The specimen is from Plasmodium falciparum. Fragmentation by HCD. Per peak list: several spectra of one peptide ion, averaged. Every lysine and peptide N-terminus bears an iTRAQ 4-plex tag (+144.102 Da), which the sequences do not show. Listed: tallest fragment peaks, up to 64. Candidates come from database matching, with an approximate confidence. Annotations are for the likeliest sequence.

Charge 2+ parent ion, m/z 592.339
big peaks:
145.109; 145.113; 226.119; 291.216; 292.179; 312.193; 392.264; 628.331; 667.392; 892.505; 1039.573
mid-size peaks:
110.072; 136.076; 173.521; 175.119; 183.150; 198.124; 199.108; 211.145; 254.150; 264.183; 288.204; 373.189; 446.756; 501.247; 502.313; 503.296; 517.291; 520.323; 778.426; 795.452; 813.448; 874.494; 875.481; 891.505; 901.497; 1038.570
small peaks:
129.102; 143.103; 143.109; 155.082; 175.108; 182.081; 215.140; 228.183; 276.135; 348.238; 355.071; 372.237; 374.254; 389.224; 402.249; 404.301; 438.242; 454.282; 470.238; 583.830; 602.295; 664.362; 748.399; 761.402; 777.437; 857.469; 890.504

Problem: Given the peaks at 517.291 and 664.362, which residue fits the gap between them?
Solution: Subtraction gives 147.071, which matches the residue mass of phenylalanine (F) (147.068).

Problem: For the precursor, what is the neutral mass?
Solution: It is 1182.663 Da, since (m/z − 1.00728) × 2 gives that value.

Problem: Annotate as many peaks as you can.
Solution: y1 +K 291.216 | y2 +T 392.264 | y3 +Q 520.323 | y4 +F 667.392 | y5 +Q 795.452 | y6 +P 892.505 | y6++ 446.756 | b1 +F 292.179 | b3 +PQ 517.291 | b4 +F 664.362 | y2-H2O 374.254 | y3-H2O 502.313 | y3-NH3 503.296 | y5-H2O 777.437 | y5-NH3 778.426 | y6-H2O 874.494 | y6-NH3++ 438.242 | a1 264.183 | p-NH3++ 583.830 | PQ-CO internal 198.124 | PQ internal 226.119 | QF internal 276.135 | PQF internal 373.189 | PQFQ internal 501.247 | PQFQT internal 602.295 | intact tag 145.109

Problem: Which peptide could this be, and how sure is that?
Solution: FPQFQTK
Match confidence: 99%

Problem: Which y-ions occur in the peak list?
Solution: y1, y2, y3, y4, y5 and y6.

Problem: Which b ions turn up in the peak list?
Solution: b1, b3 and b4.

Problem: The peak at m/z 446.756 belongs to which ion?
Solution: m/z 446.756 is assigned as y6++, that is, the last 6 residues (PQFQTK), charge 2+.